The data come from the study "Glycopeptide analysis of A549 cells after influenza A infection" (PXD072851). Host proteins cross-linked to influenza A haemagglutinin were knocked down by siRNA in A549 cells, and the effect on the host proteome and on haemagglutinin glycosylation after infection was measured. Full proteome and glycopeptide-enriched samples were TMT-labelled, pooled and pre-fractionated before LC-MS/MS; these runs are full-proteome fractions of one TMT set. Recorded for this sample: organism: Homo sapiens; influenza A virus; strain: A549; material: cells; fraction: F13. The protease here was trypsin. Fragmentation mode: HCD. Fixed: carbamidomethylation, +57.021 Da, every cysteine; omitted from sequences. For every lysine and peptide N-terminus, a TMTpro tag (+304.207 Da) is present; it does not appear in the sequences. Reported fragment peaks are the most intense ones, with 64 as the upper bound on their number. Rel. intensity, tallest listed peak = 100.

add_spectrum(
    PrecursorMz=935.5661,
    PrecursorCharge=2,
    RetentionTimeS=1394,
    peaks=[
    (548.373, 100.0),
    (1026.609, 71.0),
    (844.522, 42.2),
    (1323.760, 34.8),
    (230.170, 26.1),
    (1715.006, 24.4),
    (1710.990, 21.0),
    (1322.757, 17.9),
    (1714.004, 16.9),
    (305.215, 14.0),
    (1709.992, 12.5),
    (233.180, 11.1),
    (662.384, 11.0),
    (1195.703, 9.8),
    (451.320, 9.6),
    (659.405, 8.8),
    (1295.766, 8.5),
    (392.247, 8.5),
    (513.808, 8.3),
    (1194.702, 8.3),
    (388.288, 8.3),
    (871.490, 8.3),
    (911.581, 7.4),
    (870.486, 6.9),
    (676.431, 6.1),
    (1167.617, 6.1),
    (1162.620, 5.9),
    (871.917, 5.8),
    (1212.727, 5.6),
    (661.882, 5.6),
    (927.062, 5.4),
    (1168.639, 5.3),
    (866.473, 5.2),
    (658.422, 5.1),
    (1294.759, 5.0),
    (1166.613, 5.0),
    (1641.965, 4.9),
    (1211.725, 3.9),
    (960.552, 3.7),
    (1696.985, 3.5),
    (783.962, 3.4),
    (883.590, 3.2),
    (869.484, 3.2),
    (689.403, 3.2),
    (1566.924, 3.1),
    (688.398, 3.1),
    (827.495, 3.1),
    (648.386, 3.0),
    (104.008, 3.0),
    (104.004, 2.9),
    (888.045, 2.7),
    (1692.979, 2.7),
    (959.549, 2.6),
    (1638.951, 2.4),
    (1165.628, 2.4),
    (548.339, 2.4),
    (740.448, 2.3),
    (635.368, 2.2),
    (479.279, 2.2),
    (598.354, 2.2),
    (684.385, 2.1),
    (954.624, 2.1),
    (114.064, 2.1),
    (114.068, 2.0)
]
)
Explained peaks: 451.320 y1; 548.373 y2; 676.431 y3; 844.522 y5; 959.549 y6; 392.247 b1; 479.279 b2; 911.581 b3; 1026.609 b4; 513.808 b4^2; 1194.702 b6; 1322.757 b7; 661.882 b7^2; 658.422 y3-H2O; 659.405 y3-NH3; 827.495 y5-NH3; 883.590 a3; 1294.759 a7; 548.339 internal-KD; 635.368 internal-SKD; 305.215 whole tag; 1195.703 b6 iso1
Candidate sequences:
1. SSKDPAQPK: secure, 99%
Error: +1.9 ppm
Intensity explained: 54%
Backbone bonds with an ion: 7 of 8
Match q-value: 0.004
Protein match: Multidrug resistance-associated protein 1 (ABCC1, P33527)
Protein's organism: Homo sapiens
Neutral mass: 1869.118 Da